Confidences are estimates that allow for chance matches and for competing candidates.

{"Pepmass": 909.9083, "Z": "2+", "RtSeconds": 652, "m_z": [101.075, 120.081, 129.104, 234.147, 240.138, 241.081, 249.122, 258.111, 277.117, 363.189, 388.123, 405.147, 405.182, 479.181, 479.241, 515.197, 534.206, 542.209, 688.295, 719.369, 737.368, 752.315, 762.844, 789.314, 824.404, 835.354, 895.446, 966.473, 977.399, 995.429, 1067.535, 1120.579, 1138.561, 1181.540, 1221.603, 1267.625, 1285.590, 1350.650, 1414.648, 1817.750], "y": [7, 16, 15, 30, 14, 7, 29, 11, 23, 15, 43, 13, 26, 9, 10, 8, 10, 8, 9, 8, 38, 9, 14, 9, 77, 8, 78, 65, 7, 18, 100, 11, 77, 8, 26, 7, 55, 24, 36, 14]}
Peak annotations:
234.147	y2 +KS
363.189	y3 +E
737.368	y7
824.404	y8 +S
895.446	y9 +A
966.473	y10 +A
1067.535	y11 +T
1138.561	y12 +A
1285.590	y13 +M(ox)
1414.648	y14 +E
277.117	b2 +FE
405.182	b3 +Q
534.206	b4 +E
752.315	b6 +M(ox)A
995.429	b9 +TAA
719.369	y7-H2O
1120.579	y12-H2O
1221.603	y13-CH4SO
1267.625	y13-H2O
1350.650	y14-CH4SO
762.844	y15-H2O(2+)
688.295	b6-CH4SO
835.354	b7-H2O
977.399	b9-H2O
249.122	a2
258.111	int EQ
405.147	int QEM(ox)
120.081	immonium F
Best candidate: FEQEM(ox)ATAASSSSLEKS (0.99)
PTMs: oxidation on M5; Chemical formula: C74H119N19O32S; Calculated mass: 1817.7989 Da; Order not fixed by the main ion series: F1-E2, S11-L14, K16-S17

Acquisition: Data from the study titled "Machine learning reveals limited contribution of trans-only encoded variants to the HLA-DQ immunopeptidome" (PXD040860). The material is from Homo sapiens. The sample: run type: fraction series; strain: IHW09052; material: HLA-homozygous B lymphoblastoid cells; medium: RPMI with 15% fetal bovine serum and sodium pyruvate; extract: HLA-DQ-bound peptides (SPVL3 antibody affinity eluate); fraction: RP-HPLC fraction 18. Keep in mind that nobody digested this sample with a protease before measuring it. The peptides were measured on TripleTOF 5600.